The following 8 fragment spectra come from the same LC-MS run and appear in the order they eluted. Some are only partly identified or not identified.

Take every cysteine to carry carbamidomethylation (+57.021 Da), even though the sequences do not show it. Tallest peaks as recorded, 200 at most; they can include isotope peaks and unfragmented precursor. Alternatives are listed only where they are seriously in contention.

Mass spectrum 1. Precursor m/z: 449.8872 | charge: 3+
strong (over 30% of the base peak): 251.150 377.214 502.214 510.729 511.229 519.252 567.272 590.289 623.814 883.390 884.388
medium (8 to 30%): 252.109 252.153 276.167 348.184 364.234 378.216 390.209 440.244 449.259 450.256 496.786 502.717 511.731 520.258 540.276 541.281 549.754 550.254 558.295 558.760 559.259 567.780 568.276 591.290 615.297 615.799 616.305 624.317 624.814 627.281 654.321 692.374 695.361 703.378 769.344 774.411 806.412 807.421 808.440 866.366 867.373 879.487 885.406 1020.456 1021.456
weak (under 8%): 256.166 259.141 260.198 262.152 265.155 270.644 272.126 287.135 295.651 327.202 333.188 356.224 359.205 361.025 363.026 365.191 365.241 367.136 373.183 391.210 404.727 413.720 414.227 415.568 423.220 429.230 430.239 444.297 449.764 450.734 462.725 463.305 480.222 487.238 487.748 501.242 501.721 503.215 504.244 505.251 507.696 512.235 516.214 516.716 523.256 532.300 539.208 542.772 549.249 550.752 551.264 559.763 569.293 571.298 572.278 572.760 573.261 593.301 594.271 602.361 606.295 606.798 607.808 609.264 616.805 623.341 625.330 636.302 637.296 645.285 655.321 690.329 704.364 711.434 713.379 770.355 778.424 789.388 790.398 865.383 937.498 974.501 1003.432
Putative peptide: GTSQAEALAEQSR, firm, 99%
Modified residues: none
Chemical formula: C53H90N18O23
Theoretical neutral mass: 1346.6426 Da
Identified fragments: y5 (590.289), y4 (519.252), y3 (390.209), y5 M+1 (591.290), y6 (703.378), y4 M+1 (520.258), y7 (774.411), y2 (262.152), y9^2 (487.748), b7 (645.285), y5-NH3^2 (287.135), y5-H2O (572.278), y3-NH3 (373.183), y5^2 (295.651), y4-H2O (501.242), y10-H2O^2 (542.772), y3 M+1 (391.210)
Further peaks fit a co-eluting peptide: SQAALAIHQASPR [z=3] - y3 (359.205), y4 (430.239), y6 (695.361), y7 (808.440), y8 (879.487)

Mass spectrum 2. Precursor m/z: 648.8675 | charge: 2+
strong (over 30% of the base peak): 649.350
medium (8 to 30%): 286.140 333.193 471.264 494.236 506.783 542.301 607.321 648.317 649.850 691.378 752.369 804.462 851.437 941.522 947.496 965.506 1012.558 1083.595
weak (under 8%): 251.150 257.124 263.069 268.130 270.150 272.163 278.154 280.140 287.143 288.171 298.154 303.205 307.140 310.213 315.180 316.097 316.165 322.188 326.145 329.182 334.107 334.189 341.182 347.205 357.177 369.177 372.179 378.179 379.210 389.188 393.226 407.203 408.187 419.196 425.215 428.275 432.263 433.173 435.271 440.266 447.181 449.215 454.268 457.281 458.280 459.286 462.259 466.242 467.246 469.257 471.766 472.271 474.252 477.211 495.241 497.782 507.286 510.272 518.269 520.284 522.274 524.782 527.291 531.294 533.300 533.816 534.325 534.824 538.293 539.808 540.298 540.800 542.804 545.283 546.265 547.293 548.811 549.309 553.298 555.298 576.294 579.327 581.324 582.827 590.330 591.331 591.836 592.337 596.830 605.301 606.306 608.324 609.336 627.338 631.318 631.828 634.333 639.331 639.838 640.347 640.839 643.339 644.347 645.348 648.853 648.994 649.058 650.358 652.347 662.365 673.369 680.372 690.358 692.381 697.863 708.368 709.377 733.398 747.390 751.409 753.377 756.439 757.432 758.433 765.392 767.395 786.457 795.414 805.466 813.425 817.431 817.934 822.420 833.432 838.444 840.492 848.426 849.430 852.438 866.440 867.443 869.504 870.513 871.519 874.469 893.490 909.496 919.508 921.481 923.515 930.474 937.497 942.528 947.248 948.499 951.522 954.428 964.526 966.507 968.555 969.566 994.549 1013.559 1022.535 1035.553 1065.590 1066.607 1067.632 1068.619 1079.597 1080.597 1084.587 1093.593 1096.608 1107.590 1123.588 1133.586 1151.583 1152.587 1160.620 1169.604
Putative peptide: SIQQSLLSHVGK, tentative, 50%; or none of these, tentative, 50%
Identified fragments: p-NH3^2 (640.347), y10-NH3^2 (540.298), y10-H2O^2 (539.808), y8 (840.492), y9 (968.555), y11-NH3^2 (596.830), b3 (329.182), y5 (527.291), y10 (1096.608), y10-NH3 (1079.597), y9 M+1 (969.566), y10^2 (548.811), b11-NH3 (1133.586), y5-NH3 (510.272), y9-NH3 (951.522), y4 (440.266), y10-NH3^2 M+1 (540.800), b10-H2O^2 (538.293), b9 (994.549), y10-NH3 M+1 (1080.597), y3 (303.205), b10 (1093.593), y10^2 M+1 (549.309)
Further peaks fit a co-eluting peptide: NNPVLIGEPGVGK [z=2] - b3 (326.145), b4 (425.215), y7 (643.339), y9 (869.504)

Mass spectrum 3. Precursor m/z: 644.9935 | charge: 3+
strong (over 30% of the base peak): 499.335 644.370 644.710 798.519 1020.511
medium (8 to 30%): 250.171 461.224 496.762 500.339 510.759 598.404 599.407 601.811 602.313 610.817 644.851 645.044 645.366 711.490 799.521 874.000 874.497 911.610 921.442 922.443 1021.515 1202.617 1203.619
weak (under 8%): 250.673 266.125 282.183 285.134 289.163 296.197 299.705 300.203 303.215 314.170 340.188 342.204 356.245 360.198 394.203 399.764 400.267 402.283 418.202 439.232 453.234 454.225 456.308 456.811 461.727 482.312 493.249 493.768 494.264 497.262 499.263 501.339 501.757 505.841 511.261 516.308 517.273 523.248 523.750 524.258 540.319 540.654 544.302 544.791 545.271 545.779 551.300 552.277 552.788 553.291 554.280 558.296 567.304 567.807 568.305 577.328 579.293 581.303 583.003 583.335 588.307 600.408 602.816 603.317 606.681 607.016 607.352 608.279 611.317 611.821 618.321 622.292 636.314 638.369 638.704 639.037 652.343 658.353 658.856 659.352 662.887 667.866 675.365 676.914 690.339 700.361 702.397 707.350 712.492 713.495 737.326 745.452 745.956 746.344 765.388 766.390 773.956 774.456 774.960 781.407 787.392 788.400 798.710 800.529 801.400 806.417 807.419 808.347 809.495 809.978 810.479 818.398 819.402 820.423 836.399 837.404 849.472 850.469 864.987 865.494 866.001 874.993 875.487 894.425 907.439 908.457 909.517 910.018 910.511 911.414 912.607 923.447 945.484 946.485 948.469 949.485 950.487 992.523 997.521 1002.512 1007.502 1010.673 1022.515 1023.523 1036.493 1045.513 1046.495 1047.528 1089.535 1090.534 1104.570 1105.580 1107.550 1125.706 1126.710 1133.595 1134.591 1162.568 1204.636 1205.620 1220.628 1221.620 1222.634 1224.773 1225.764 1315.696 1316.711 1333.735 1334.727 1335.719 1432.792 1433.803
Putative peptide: LTAADNAATPIEFTVENR, good, 90%
Modified residues: none
Chemical formula: C83H133N23O30
Theoretical neutral mass: 1931.9589 Da
Identified fragments: y7 (894.425), y6 (765.388), y9 (1104.570), y5 (618.321), y9^2 (552.788), b10-H2O (908.457), y4 (517.273), y9 M+1 (1105.580), y9^2 M+1 (553.291), y10 (1205.620), y2 (289.163), y6 M+1 (766.390), y4-H2O (499.263), y3 (418.202)
Further peaks fit a co-eluting peptide: LAEAGHQVDVLSLVPVKR [z=3] - y2 (303.215), b3 (314.170), y3 (402.283), y4 (499.335), b6 (579.293), y5 (598.404), b7 (707.350), y6 (711.490), y7 (798.519), b8 (806.417), y8 (911.610), b9 (921.442), y9 (1010.673), b10 (1020.511), y10 (1125.706), b11 (1133.595), b12 (1220.628), y11 (1224.773)

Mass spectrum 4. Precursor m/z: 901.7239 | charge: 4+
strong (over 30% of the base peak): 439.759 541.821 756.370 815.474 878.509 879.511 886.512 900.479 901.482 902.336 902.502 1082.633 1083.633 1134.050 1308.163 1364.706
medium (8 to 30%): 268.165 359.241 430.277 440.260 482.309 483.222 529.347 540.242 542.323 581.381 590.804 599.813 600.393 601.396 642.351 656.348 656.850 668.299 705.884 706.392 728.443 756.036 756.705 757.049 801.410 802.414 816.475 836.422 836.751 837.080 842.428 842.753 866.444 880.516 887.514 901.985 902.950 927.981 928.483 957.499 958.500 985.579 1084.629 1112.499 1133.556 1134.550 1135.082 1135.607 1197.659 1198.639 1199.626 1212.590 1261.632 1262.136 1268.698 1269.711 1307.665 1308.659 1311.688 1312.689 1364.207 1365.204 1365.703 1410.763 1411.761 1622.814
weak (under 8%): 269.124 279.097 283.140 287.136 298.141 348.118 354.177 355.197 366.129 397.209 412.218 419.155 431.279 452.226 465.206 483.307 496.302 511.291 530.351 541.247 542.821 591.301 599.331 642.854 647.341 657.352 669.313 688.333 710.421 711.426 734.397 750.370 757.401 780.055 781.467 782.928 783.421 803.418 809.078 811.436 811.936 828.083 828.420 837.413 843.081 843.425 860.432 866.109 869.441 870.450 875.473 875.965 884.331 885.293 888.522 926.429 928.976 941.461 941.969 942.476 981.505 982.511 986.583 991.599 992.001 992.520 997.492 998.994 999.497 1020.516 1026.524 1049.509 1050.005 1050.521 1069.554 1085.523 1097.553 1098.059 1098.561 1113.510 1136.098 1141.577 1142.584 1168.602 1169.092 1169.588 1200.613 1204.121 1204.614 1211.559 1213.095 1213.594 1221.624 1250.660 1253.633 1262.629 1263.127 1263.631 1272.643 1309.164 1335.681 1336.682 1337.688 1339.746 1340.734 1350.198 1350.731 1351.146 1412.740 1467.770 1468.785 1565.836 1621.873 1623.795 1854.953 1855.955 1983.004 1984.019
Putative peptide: VDRTESLVGPSGLVGSSNVQGPQAADPVASQAVAIAR, firm, 99%
Modified residues: none
Chemical formula: C152H255N47O54
Theoretical neutral mass: 3602.8653 Da
Identified fragments: y11 (1082.633), y9 (886.512), y11^2 (541.821), y11 M+1 (1083.633), y8 (815.474), y5 (529.347), y12 (1197.659), y11^2 M+1 (542.323), y4 (430.277), b9 (957.499), b7 (801.410), b13^2 (656.348), y9 M+1 (887.514), b14 (1410.763), b13 (1311.688), y8 M+1 (816.475), y7 (728.443), y13 (1268.698), b13^2 M+1 (656.850), b14 M+1 (1411.761), y11 M+2 (1084.629), b13 M+1 (1312.689), y3 (359.241), b12-H2O^2 (590.804), b19^2 M+1 (928.483), b12^2 (599.813), b19^2 (927.981), b9 M+1 (958.500), int(PQAAD) (483.222), y13 M+1 (1269.711), b14^2 (705.884), b26^2 M+1 (1262.136), b7 M+1 (802.414), int(PVA) (268.165), b26^2 (1261.632), y10 (985.579), b14^2 M+1 (706.392), b12-H2O^2 M+1 (591.301), b26^2 M+2 (1262.629), y16^2 (782.928), b26^2 M+3 (1263.127), int(PSGLVG) (511.291), b18-H2O^2 (869.441), y12^2 (599.331), b13^2 M+2 (657.352), b20 (1983.004), int(QGP) (283.140), y17^2 (811.436), y4 M+1 (431.279), y23^2 (1097.553), y23^2 M+1 (1098.059), y23^2 M+2 (1098.561), b20 M+1 (1984.019), y11^2 M+2 (542.821), b19 M+1 (1855.955), y5 M+1 (530.351), y17 (1621.873), int(PSGL) (355.197), b11 M+1 (1142.584), y14 (1339.746), b11 (1141.577), b21^2 (1020.516), y18^2 (875.473), int(ASQ-H2O) (269.124), b19 (1854.953), y17^2 M+1 (811.936), b13-H2O^2 (647.341), y9 M+2 (888.522), b20^2 (992.001), b15 (1467.770), b15 M+1 (1468.785), b25^2 M+1 (1204.614), b15^2 (734.397), b3-NH3 (354.177), int(ASQ) (287.136), b24^2 (1168.602), y10 M+1 (986.583), b7 M+2 (803.418), b25^2 (1204.121), b6 (688.333)

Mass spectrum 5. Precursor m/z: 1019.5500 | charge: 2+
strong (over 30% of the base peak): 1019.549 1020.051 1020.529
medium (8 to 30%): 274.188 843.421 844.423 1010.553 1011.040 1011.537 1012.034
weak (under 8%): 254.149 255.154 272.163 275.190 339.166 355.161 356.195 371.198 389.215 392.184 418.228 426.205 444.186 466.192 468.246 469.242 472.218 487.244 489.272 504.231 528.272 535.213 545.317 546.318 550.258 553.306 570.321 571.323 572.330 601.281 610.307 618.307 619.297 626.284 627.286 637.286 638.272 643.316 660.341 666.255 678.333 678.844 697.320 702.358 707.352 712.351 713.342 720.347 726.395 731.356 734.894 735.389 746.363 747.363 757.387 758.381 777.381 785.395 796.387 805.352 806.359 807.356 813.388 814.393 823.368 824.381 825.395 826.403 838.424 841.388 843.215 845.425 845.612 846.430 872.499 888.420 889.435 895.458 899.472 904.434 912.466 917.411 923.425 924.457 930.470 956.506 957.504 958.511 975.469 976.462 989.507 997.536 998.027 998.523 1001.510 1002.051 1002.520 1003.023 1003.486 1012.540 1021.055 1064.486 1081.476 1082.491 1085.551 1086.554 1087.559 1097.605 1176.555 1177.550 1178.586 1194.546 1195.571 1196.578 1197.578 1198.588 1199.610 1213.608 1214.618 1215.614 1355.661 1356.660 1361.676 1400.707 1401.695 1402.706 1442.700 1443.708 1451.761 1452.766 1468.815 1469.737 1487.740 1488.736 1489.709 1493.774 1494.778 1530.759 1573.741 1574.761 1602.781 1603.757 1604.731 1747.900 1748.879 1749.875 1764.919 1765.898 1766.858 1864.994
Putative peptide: QLNLTPEQLEVLDRDVR, good, 90%
Modified residues: none
Chemical formula: C87H148N26O30
Theoretical neutral mass: 2037.0855 Da
Identified fragments: p^2 M+1 (1020.051), p^2 (1019.549), p-NH3^2 (1011.040), p-NH3^2 M+1 (1011.537), y2 (274.188), p-NH3^2 M+2 (1012.034), p-H2O^2 (1010.553), b15 (1764.919), y4 (545.317), b15-NH3 (1747.900), y12-NH3 (1451.761), y2 M+1 (275.190), y12-NH3 M+1 (1452.766), y12^2 (734.894), b5 (570.321), b5-NH3 (553.306), b3-NH3 (339.166), p-NH3^2 M+3 (1012.540), y4 M+1 (546.318), y3 (389.215), b13 (1493.774), b13 M+1 (1494.778), y12^2 M+1 (735.389), int(PEQ) (355.161), int(PEQL) (468.246), y7 (872.499), y9-NH3 (1097.605), b3 (356.195), y5-NH3 (643.316), y5 (660.341)
Further peaks fit a co-eluting peptide: GTLYDSWQEIPGAEAAEAK [z=2] - b3 (272.163), y4 (418.228), y5 (489.272), y6 (618.307), b6 (637.286), b7 (823.368), y9 (843.421), y10 (956.506), y11 (1085.551), y12 (1213.608)

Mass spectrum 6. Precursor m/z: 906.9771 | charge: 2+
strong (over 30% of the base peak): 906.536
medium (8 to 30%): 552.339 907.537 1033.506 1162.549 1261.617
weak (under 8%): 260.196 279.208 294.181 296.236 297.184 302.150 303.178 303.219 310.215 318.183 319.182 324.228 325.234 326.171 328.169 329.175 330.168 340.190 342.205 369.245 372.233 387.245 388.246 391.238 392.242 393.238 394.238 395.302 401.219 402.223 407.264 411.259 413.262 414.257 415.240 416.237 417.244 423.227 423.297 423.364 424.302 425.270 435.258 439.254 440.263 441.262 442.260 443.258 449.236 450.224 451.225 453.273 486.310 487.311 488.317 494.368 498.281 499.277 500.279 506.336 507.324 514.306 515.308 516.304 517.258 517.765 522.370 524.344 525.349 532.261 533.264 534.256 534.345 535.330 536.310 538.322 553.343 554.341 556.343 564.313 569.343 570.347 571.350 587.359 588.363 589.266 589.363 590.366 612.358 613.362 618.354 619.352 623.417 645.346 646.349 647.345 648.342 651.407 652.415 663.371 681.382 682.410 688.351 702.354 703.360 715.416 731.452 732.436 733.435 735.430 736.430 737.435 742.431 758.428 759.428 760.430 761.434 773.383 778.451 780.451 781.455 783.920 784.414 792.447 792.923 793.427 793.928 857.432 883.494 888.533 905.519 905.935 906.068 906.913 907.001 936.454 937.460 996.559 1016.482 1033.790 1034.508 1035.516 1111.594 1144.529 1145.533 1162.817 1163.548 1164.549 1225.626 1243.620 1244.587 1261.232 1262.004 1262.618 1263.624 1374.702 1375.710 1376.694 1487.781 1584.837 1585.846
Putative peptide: VEPLLVEPYALGNDQR, firm, 99%
Modified residues: none
Chemical formula: C81H129N21O26
Theoretical neutral mass: 1811.9418 Da
Identified fragments: y9 (1033.506), y10 (1162.549), y11 (1261.617), b5 (552.339), y9 M+1 (1034.508), y14^2 (792.923), int(PLL) (324.228), y14^2 M+1 (793.427), y10 M+1 (1163.548), y11 M+1 (1262.618), y12 (1374.702), int(PLLV) (423.297), y2 (303.178), b6 (651.407), b4 (439.254), y12 M+1 (1375.710), b7 (780.451), y14 (1584.837), b3 (326.171), b5 M+1 (553.343), a5 (524.344), y5 (589.266), y6 (702.354), y14 M+1 (1585.846), y10-H2O (1144.529), int(EPLL) (453.273), y7 (773.383), a4 (411.259), b6 M+1 (652.415), y9 M+2 (1035.516), int(PLL) M+1 (325.234), y9^2 (517.258), y8 (936.454), y13 (1487.781), y10 M+2 (1164.549), b7 M+1 (781.455), y10-H2O M+1 (1145.533), int(LVE) (342.205), a6 (623.417), int(PLLV) M+1 (424.302), y14^2 M+2 (793.928), y14-NH3^2 (784.414), y6 M+1 (703.360), y8 M+1 (937.460), y14-H2O^2 (783.920), y11 M+2 (1263.624), y9-NH3 (1016.482), y9^2 M+1 (517.765), y11-NH3 (1244.587), a5 M+1 (525.349), b10 (1111.594)

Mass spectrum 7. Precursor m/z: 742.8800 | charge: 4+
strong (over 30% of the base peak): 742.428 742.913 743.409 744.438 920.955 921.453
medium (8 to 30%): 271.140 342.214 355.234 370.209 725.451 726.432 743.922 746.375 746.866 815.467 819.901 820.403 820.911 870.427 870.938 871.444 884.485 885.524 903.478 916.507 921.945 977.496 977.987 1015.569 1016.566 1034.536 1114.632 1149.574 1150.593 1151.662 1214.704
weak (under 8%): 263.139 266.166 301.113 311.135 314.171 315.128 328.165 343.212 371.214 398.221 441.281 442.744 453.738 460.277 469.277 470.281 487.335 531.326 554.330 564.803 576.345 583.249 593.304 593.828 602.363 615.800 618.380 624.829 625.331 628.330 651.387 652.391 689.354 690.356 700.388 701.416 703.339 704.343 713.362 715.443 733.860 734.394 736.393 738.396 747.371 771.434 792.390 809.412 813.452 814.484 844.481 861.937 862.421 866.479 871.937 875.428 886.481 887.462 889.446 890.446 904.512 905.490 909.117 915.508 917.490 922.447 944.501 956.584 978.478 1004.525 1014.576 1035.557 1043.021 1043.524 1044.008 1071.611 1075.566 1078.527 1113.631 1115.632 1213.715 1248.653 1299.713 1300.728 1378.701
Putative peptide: LIQAQSTAAMLTTFNEVDMGEVMALRK, firm, 99%
Modified residues: none
Chemical formula: C127H214N34O41S3
Theoretical neutral mass: 2967.4868 Da
Identified fragments: y16^2 M+1 (921.453), y16^2 (920.955), y14^2 (819.901), b9 (884.485), y15^2 (870.427), y17^2 (977.496), y10 (1149.574), y13^2 (746.375), y14^2 M+1 (820.403), y9 (1034.536), y14^2 M+2 (820.911), b3 (355.234), y18^2 M+1 (1043.524), y19^2 (1078.527), b9-H2O (866.479), y5 (618.380), y11 (1248.653), y11^2 M+1 (625.331), y11^2 (624.829), y18^2 (1043.021), int(QAQ) (328.165), y12^2 (689.354), y4 (487.335), b8 (813.452), b5 (554.330), y8-NH3 (886.481)
Further peaks fit a co-eluting peptide: GGGVVVVTYPFIFK [z=2] - b4 (271.140), b5 (370.209), b6 (469.277), y5 (651.387), y8 (1014.576), y9 (1113.631)

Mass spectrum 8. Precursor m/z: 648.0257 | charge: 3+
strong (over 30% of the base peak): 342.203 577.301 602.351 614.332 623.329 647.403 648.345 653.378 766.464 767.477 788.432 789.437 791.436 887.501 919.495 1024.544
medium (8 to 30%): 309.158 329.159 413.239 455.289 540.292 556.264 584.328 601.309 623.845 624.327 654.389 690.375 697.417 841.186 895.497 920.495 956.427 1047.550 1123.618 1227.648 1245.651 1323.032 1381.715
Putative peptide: LLDILEPTQQTLDALMK, firm, 98%
Modified residues: none
Chemical formula: C86H148N20O28S
Theoretical neutral mass: 1941.0493 Da
Identified fragments: b3 (342.203), y8 (919.495), y7 (791.436), y11-H2O^2 (614.332), y11^2 (623.329), y5 (577.301), y11 (1245.651), b8 (895.497), b4 (455.289), y8 M+1 (920.495), y6 (690.375), y9 (1047.550), y11-H2O (1227.648), b6 (697.417), int(LDAL) (413.239)
Further peaks fit a co-eluting peptide: VAVEEIIAFFR [z=2] - y4 (540.292), y5 (653.378), y6 (766.464), y8 (1024.544), y9 (1123.618)

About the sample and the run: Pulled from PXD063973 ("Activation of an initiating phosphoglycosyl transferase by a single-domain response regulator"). Origin (species): Myxococcus xanthus DK 1622. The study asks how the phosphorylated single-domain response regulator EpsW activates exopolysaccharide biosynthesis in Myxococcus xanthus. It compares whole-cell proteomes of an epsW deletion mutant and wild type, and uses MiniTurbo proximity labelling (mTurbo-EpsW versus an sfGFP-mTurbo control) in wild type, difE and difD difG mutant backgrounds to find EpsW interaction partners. Sample details: strain: DK1622 background; material: cells. Enzyme used for proteolysis: trypsin. Fragmentation by HCD; spectra measured on Orbitrap Exploris 480.